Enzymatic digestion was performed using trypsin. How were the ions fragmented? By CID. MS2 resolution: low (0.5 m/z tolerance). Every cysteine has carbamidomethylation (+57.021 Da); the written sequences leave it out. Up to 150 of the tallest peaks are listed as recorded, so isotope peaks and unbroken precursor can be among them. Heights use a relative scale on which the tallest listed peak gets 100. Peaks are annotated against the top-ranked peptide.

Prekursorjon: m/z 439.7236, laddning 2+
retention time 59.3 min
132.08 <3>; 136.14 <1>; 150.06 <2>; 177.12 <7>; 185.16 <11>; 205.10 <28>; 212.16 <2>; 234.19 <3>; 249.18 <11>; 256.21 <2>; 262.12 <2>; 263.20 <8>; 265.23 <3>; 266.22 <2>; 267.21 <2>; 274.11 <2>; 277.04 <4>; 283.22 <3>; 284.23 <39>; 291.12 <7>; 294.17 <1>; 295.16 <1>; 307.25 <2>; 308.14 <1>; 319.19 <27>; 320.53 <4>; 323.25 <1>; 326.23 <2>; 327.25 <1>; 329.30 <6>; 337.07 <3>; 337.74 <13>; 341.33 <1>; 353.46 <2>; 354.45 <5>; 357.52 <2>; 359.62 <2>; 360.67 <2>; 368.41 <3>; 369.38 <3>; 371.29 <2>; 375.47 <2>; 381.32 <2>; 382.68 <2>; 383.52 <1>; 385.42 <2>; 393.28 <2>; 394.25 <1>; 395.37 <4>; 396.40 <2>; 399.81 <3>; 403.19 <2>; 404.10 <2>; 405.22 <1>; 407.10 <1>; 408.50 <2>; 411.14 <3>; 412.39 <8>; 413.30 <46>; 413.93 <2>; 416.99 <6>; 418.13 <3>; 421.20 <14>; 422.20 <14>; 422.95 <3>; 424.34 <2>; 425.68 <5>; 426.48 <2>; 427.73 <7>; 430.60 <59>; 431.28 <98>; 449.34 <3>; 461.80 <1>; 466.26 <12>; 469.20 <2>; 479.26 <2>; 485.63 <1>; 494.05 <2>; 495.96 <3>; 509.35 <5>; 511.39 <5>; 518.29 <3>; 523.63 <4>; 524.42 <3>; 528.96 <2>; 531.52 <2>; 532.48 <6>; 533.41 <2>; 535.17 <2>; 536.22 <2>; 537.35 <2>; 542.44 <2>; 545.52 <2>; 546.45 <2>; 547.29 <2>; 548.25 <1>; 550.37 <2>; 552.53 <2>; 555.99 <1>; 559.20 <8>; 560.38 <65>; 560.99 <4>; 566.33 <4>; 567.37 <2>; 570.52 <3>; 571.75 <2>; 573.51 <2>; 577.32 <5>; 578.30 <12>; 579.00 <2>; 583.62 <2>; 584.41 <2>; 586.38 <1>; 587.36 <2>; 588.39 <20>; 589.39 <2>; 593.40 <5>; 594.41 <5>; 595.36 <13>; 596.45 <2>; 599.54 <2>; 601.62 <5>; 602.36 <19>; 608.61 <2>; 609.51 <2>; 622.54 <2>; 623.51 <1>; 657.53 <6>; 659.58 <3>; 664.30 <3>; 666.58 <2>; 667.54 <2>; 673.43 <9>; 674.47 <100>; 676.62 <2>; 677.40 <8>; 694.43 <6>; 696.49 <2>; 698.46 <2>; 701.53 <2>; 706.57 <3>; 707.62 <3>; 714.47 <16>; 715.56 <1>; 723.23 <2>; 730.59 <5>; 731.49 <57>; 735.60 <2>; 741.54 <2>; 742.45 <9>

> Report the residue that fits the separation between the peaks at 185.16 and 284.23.
The observed gap, 99.07, agrees with the residue mass of valine (V), 99.07.

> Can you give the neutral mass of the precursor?
Mass (neutral) 877.433 Da, computed as (m/z − 1.00728) × 2.

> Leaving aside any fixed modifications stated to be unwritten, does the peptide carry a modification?
Yes, it has a heavy SILAC label on R8.

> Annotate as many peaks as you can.
185.16 is y_1+, 284.23 is y_2+, 602.36 is y_6+, 731.49 is y_7+, 595.36 is b_6+, 694.43 is b_7+, 413.30 is y_3-H2O+, 577.32 is b_6-H2O+, 249.18 is a_2+, 430.60 is parent-H2O++, 596.45 is b_6+ iso1

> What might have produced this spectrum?
#1 FEGGGFVR(+10) (95%)

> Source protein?
Oxygen-dependent choline dehydrogenase (betA, A6QK99), residues 345 to 352.